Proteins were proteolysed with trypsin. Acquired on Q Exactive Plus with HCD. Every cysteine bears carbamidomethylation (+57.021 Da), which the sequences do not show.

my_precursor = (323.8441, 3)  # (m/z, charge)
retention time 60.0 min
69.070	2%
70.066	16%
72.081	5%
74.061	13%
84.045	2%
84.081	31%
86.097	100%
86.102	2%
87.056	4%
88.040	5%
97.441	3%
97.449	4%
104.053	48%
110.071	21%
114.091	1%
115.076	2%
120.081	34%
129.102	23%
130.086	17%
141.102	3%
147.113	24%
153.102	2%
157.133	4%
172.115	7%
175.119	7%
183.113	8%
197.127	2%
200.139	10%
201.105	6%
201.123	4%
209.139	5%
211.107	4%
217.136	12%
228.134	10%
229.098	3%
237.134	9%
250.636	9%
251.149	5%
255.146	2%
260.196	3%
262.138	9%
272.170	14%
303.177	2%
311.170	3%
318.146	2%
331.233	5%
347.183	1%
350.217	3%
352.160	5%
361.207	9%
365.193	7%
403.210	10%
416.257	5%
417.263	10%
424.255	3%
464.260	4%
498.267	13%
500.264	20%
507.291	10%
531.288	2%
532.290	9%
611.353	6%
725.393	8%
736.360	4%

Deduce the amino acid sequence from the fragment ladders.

Given a precursor m/z of 323.8441 and a charge of 3+, the neutral mass equals 968.510 Da.

Starting from water plus a proton (19.018), the y series reads from the C-terminus:
y1 147.113: +128.095 = K
y2 262.138: +115.025 = D
y3 361.207: +99.069 = V
y4 498.267: +137.060 = H
y5 611.353: +113.086 = L/I
y6 725.393: +114.040 = N
Spacing between the final y ion and MH+: 244.12 = a mass that would fit F + P, or L/I + M

So far the sequence reads [244.12]NLHVDK, with masses in place of the unread parts. L is written for L/I.

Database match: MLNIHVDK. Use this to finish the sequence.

The gap of 244.12 is ML, calculated 244.125.
Calculated mass 968.511 Da; observed 968.510 Da.

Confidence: 99%
Identified fragments: y1 = 147.113, y1 2+ = 74.061, y2 = 262.138, y3 = 361.207, y4 = 498.267, y5 = 611.353, y6 = 725.393, y1-H2O = 129.102, y1-NH3 = 130.086, b7-H2O 2+ = 403.210, a2 = 217.136, int(LN-CO) = 200.139, int(HV-CO) = 209.139, int(LN) = 228.134, int(HV) = 237.134, int(IH) = 251.149, int(IHV) = 350.217, int(HVD) = 352.160, int(NIH) = 365.193, int(NIHV) = 464.260, immonium V = 72.081, immonium K-NH3 = 84.081, immonium L/I = 86.097, immonium N = 87.056, immonium D = 88.040, immonium M = 104.053, immonium H = 110.071